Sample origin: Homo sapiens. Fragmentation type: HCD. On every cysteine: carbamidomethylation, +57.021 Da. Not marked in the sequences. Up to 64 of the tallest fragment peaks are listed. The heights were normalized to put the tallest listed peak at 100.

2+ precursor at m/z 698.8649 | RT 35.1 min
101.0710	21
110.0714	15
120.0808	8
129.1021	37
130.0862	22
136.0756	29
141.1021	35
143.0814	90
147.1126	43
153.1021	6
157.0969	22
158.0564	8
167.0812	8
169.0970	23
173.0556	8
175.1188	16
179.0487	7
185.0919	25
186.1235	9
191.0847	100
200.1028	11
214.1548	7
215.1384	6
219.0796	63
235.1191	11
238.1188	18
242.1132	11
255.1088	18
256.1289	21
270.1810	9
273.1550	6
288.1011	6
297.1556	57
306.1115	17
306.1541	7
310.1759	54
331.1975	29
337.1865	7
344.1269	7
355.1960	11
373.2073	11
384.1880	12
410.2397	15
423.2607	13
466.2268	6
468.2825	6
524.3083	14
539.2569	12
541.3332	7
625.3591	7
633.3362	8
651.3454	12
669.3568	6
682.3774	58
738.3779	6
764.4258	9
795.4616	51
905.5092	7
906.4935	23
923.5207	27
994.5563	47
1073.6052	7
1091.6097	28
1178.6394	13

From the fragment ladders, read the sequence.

The precursor appears at m/z 698.8649 with charge 2+; its neutral mass is 1395.715 Da.

y fragments, read from the C-terminus, starting with one water and one proton (19.018):
y1 147.1126: +128.0948 = K
y2 310.1759: +163.0633 = Y
y3 423.2607: +113.0848 = L/I
y4 524.3083: +101.0476 = T
y5 625.3591: +101.0508 = T
y6 682.3774: +57.0183 = G
y7 795.4616: +113.0842 = L/I
y8 923.5207: +128.0591 = Q
y9 994.5563: +71.0356 = A
y10 1091.6097: +97.0534 = P
y11 1178.6394: +87.0297 = S
Final y -> MH+: 218.08 = a mass that would fit A + M(+15.99), or M + S

b series, N-terminal end first, starting from the mass of a proton (1.007):
b2 219.0796: +218.0723 = a mass that would fit A + M(+15.99), or M + S
b3 306.1115: +87.0319 = S

These singly charged ions give only part of the sequence: <gap 218.0723>SPAQLGTTLYK. L is written for L/I.

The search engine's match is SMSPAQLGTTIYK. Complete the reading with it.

218.0723 Da is SM, whose residues add up to 218.073.
Total: 1395.707 Da calculated, 1395.715 Da from the precursor.

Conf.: firm
Peak annotations: 101.0710 (imm(Q)), 129.1021 (y1-18), 130.0862 (y1-17), 136.0756 (imm(Y)), 141.1021 (internal-PA-28), 147.1126 (y1), 157.0969 (internal-SP-28), 167.0812 (internal-SP-18), 169.0970 (internal-PA), 185.0919 (internal-SP), 191.0847 (a2), 200.1028 (internal-AQ), 215.1384 (internal-TI), 219.0796 (b2), 238.1188 (internal-SPA-18), 256.1289 (internal-SPA), 288.1011 (b3-18), 297.1556 (internal-PAQ), 306.1115 (b3), 310.1759 (y2), 373.2073 (internal-LGTT), 384.1880 (internal-SPAQ), 410.2397 (internal-PAQL), 423.2607 (y3), 524.3083 (y4), 625.3591 (y5), 682.3774 (y6), 795.4616 (y7), 905.5092 (y8-18), 906.4935 (y8-17), 923.5207 (y8), 994.5563 (y9), 1073.6052 (y10-18), 1091.6097 (y10), 1178.6394 (y11)